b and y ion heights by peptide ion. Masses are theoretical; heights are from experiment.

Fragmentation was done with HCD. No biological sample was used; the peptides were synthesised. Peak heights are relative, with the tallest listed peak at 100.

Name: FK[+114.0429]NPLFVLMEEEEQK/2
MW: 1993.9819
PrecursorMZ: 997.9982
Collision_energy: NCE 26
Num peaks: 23
275.17 4 y2
390.21 43 b2
504.26 82 b3
533.26 6 y4
662.30 8 y5
714.39 16 b5
791.34 15 y6
803.40 8 y13 2+
861.46 18 b6
922.38 22 y7
924.46 9 y14 2+
924.95 6 b14 2+
960.53 27 b7
1035.47 43 y8
1073.61 16 b8
1134.53 41 y9
1204.65 7 b9
1281.60 32 y10
1394.69 7 y11
1462.74 5 b11
1491.74 100 y12
1605.78 58 y13
1720.83 5 b13

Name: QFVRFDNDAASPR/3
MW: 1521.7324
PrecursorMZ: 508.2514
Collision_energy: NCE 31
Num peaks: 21
136.59 1 y2 2+
175.12 12 y1
180.11 2 y3 2+
251.14 1 y5 2+
272.17 18 y2
276.13 3 b2
359.20 46 y3
430.24 100 y4
454.22 1 b7 2+
501.28 51 y5
511.74 1 b8 2+
574.78 15 y10 2+
616.30 17 y6
624.31 51 y11 2+
626.29 1 b11 2+
697.84 21 y12 2+
730.35 10 y7
793.40 2 b6
845.37 2 y8
992.44 1 y9
1022.47 2 b8

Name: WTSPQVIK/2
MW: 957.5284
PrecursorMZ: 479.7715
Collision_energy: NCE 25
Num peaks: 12
147.11 16 y1
260.20 16 y2
288.13 29 b2
292.69 6 y5 2+
336.21 2 y6 2+
359.27 9 y3
472.22 2 b4
487.32 2 y4
584.38 33 y5
671.41 100 y6
699.35 1 b6
772.46 55 y7

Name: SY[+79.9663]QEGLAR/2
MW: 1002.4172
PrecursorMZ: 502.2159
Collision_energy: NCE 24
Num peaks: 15
175.12 13 y1
246.16 31 y2
331.07 86 b2
337.19 5 y6 2+
359.24 8 y3
416.26 63 y4
458.70 5 y7 2+
459.13 33 b3
545.30 62 y5
588.17 19 b4
645.19 5 b5
673.36 100 y6
758.28 6 b6
829.31 3 b7
916.39 9 y7

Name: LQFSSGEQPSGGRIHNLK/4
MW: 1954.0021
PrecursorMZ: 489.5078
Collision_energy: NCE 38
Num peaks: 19
147.11 46 y1
242.15 83 b2
260.20 23 y2
360.21 10 y10 3+
374.24 19 y3
389.22 18 b3
447.77 16 y8 2+
476.25 8 b4
491.28 55 y9 2+
511.30 10 y4
539.81 100 y10 2+
563.28 7 b5
620.30 9 b6
624.38 5 y5
740.39 3 y14 2+
749.35 6 b7
894.53 15 y8
981.56 34 y9
1078.61 17 y10

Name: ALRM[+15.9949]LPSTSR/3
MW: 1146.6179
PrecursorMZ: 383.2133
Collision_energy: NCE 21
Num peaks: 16
175.12 1 y1
185.13 3 b2
244.64 11 b4 2+
262.15 4 y2
274.15 46 y5 2+
301.18 18 b5 2+
341.23 3 b3
349.70 14 b6 2+
363.20 18 y3
393.22 4 b7 2+
450.23 50 y4
482.26 17 y8 2+
488.26 19 b4
538.80 7 y9 2+
547.28 100 y5
601.35 43 b5

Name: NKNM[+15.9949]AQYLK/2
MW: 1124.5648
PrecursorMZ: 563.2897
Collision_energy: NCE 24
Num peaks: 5
147.11 40 y1
243.15 40 b2
506.27 20 y8 2+
883.43 100 y7
979.47 40 b8

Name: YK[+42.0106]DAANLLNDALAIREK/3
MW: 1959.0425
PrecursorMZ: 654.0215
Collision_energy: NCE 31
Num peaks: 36
147.11 5 y1
276.16 2 y2
296.14 1 b5 2+
308.69 1 y5 2+
334.18 37 b2
353.16 5 b6 2+
365.23 5 y6 2+
400.75 7 y7 2+
409.71 12 b7 2+
432.26 19 y3
449.20 17 b3
458.27 5 y8 2+
466.25 10 b8 2+
515.29 14 y9 2+
520.24 10 b4
545.34 22 y4
571.83 12 y10 2+
580.78 9 b10 2+
591.28 10 b5
616.38 56 y5
628.37 7 y11 2+
685.39 16 y12 2+
705.32 48 b6
720.91 18 y13 2+
729.46 47 y6
756.43 28 y14 2+
800.50 44 y7
813.94 100 y15 2+
818.40 47 b7
899.00 24 y16 2+
915.53 35 y8
931.49 5 b8
1029.57 98 y9
1142.65 34 y10
1255.74 6 y11
1369.78 3 y12